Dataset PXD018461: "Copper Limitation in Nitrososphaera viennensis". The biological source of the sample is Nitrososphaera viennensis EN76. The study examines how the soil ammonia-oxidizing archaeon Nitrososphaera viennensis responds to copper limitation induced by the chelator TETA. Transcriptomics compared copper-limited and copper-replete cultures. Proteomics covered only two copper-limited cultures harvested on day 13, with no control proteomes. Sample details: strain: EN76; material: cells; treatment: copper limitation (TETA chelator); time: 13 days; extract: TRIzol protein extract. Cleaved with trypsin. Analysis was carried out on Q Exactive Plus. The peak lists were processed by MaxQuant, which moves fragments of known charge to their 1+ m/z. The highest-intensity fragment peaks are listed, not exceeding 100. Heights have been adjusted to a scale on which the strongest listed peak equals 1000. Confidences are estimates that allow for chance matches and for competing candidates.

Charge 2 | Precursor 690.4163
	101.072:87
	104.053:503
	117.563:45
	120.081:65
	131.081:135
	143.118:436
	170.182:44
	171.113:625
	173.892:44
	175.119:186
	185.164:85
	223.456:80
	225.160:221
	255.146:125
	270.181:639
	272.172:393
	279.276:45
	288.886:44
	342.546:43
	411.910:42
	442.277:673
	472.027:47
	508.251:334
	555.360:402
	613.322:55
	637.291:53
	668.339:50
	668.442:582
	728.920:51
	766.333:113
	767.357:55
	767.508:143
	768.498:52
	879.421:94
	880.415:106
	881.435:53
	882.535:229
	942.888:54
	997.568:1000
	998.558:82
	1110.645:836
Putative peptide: GLVLDDVLIGLPR, 99%
Modified residues: none
Monoisotopic mass: 1378.8184 Da
Matched intensity: 71%
Backbone bonds with an ion: 10 of 12
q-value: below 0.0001
Precursor neutral mass: 1378.818 Da
Annotated peaks: 143.118 a2; 171.113 b2; 175.119 y1; 255.146 y2-NH3; 270.181 b3; 272.172 y2; 442.277 y4; 555.360 y5; 613.322 b6; 668.442 y6; 767.508 y7; 882.535 y8; 997.568 y9; 1110.645 y10